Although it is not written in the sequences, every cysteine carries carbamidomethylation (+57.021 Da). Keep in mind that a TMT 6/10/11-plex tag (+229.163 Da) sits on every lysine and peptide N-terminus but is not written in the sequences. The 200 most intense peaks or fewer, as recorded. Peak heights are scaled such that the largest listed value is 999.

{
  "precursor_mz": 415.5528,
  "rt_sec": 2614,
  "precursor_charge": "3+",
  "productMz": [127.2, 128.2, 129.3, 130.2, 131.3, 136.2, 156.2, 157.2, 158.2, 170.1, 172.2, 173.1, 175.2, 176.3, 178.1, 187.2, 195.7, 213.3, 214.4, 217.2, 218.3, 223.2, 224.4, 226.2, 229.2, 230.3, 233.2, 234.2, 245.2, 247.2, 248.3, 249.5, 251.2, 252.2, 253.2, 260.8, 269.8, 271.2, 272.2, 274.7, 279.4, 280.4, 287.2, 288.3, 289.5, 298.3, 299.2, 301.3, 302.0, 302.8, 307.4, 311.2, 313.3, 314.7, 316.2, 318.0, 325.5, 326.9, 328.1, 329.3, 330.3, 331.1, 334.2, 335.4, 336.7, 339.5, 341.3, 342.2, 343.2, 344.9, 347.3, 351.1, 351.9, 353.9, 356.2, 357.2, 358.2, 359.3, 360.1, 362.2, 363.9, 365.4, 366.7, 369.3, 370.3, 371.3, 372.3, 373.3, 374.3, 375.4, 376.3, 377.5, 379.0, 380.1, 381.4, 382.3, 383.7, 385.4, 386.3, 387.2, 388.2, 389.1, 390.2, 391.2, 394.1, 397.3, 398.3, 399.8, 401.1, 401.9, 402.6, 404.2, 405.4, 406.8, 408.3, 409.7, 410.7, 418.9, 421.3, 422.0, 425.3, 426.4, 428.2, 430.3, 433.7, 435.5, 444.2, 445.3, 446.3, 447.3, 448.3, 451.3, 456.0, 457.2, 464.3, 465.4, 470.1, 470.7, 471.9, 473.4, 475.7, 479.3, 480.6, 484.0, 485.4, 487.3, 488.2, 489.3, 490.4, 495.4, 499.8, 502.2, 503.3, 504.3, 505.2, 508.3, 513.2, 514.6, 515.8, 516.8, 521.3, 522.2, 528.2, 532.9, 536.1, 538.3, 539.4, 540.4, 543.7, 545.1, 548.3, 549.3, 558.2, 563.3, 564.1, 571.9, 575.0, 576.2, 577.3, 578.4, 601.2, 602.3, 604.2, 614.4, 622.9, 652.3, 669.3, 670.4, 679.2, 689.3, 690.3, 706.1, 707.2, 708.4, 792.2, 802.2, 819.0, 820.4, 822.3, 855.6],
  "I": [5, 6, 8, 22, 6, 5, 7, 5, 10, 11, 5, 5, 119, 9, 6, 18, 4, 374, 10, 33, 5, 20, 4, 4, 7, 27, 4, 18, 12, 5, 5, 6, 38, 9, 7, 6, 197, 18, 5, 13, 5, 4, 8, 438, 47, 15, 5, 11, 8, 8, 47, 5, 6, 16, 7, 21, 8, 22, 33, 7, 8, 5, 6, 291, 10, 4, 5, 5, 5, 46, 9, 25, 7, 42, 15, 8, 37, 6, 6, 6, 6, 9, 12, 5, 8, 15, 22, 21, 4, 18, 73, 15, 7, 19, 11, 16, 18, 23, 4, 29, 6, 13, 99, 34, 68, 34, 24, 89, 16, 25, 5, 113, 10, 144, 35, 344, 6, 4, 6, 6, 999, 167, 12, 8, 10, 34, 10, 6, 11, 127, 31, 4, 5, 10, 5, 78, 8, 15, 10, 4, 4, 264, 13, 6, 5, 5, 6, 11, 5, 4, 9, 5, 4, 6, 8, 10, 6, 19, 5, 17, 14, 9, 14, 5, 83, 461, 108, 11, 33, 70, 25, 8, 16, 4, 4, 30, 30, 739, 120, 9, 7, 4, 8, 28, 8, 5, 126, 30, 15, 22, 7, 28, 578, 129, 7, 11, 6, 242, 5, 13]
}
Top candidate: CGEMLHIR 99%
Mods: only the fixed ones
Elemental formula: C49[13C]4H90N15[15N]O14S2
Calculated monoisotopic mass: 1243.6368 Da
Precursor error: -0.2 ppm
Share of listed intensity explained: 71%
From protein: Aquaporin-3 (AQP3, Q92482)
Organism: Homo sapiens
Observed mass: 1243.637 Da
Residues the ladder does not order: none
Interpreted peaks: 175.2 = y1 | 213.3 = y3^2 | 269.8 = y4^2 | 288.3 = y2 | 335.4 = y5^2 | 390.2 = b1 | 391.2 = b1+i | 399.8 = y6^2 | 408.3 = y3-NH3 | 409.7 = p-H2O^3 | 425.3 = y3 | 426.4 = y3+i | 447.3 = b2 | 448.3 = b2+i | 479.3 = b6^2 | 536.1 = b7^2 | 538.3 = y4 | 539.4 = y4+i | 548.3 = a3 | 576.2 = b3 | 577.3 = b3+i | 669.3 = y5 | 670.4 = y5+i | 707.2 = b4 | 708.4 = b4+i | 820.4 = b5

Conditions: Species of origin: Homo sapiens. The digestion used trypsin. MS/MS on Orbitrap Fusion, fragmentation by CID. Fragment tolerance: 0.5 m/z.